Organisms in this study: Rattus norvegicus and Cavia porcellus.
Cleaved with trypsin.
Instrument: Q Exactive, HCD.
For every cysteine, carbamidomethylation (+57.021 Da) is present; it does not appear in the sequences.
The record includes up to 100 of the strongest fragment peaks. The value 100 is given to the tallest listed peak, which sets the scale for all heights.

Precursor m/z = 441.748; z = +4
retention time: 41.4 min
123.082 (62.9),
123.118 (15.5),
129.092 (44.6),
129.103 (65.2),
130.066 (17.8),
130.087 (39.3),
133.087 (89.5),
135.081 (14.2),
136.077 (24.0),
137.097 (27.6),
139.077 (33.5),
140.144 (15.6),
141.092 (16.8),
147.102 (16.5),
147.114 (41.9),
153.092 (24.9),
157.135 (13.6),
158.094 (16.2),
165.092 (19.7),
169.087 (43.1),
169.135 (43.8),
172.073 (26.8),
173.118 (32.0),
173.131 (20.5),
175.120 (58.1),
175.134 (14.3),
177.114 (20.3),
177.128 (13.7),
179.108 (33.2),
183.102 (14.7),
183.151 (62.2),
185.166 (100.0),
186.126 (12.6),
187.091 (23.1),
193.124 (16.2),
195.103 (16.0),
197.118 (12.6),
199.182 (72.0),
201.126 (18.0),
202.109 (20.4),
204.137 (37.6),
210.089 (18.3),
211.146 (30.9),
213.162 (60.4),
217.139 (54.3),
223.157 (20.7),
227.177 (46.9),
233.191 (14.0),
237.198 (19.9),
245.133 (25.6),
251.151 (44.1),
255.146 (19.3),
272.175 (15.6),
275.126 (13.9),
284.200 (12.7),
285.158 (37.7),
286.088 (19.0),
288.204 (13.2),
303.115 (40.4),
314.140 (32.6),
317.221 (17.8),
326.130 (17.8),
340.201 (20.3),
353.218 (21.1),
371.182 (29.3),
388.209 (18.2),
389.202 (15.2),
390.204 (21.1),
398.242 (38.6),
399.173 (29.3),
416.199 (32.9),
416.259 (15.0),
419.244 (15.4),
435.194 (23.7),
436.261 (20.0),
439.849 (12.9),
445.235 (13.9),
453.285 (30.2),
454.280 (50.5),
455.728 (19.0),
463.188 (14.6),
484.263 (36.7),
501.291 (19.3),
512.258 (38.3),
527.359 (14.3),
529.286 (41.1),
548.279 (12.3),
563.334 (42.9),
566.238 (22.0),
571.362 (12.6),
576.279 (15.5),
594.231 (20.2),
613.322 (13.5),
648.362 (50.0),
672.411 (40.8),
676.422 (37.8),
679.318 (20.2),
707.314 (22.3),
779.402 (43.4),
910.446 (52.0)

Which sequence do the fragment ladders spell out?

Precursor m/z 441.748 at 4+ works out to 1762.963 Da neutral mass.

With water plus a proton (19.018) as the starting point, the y ladder from the C-terminus reads:
y1 147.114: +128.096 = K
y2 204.137: +57.023 = G
y3 317.221: +113.084 = L/I
y4 454.280: +137.059 = H
y6 648.362: +194.082 = a gap, perhaps G + H
y7 779.402: +131.040 = M
y8 910.446: +131.044 = M
Final y -> MH+: 853.52 = a gap (residues unknown)

b series, N-terminal end first, starting from the mass of a proton (1.007):
b2 227.177: +226.170 = tentatively L/I + L/I
b3 284.200: +57.023 = G
b4 398.242: +114.042 = N
b5 529.286: +131.044 = M

Across the two ladders, b 529.286 to the complement of y 910.446: 325.25 = a gap (residues unknown)

Result: {226.170}GNM{325.25}MM{194.082}HLGK, incomplete where a mass is shown. Each L may be isoleucine.

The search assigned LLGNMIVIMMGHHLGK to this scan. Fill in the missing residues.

Gap 226.170 -> LL (226.168)
Gap 325.25 -> IVI (325.237)
Gap 194.082 -> GH (194.080)
The peptide's calculated mass is 1762.941 Da.

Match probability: 99%
Peak identities: y1 +K (147.114), y2 +G (204.137), y3 +L (317.221), y4 +H (454.280), y6 +GH (648.362), y7 +M (779.402), y7^2+ (390.204), y8 +M (910.446), y8^2+ (455.728), b2 +LL (227.177), b3 +G (284.200), b4 +N (398.242), b5 +M (529.286), y1-18 (129.103), y1-17 (130.087), y2-18 (186.126), b5-17 (512.258), a2 (199.182), a5 (501.291), int. LGN (285.158), int. GNM (303.115), int. MGH (326.130), int. LGNM (416.199), int. GHHL (445.235), int. MGHH (463.188)